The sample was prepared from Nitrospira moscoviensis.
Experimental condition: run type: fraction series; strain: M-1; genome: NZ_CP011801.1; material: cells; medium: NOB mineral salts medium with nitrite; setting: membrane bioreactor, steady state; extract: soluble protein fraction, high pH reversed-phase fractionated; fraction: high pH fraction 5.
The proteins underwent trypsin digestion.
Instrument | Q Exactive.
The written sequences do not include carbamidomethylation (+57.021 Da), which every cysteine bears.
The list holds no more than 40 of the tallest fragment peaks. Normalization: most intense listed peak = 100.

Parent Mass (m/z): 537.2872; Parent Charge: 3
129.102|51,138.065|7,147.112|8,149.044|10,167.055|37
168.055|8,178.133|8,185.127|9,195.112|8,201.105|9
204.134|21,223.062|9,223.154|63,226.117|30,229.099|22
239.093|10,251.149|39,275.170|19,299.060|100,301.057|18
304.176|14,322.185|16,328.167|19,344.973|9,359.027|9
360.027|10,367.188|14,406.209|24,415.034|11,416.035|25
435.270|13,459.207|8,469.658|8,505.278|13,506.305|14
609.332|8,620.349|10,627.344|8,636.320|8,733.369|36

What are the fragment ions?
147.112 y1; 204.134 y2; 275.170 y3; 406.209 y4; 505.278 y5; 636.320 y6; 733.369 y7; 367.188 y7(2+); 251.149 b2; 322.185 b3; 435.270 b4; 506.305 b5; 620.349 b6; 129.102 y1-H2O; 304.176 b3-H2O; 223.154 a2; 185.127 internal IA; 201.105 internal PM-CO; 229.099 internal PM; 328.167 internal PMV; 459.207 internal PMVM

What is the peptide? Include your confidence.
HIALANKEPMVMAGK
Assignment confidence: confident, 99%

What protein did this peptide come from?
1-deoxy-D-xylulose 5-phosphate reductoisomerase (dxr, A0A0K2GA35), residues 117 to 131.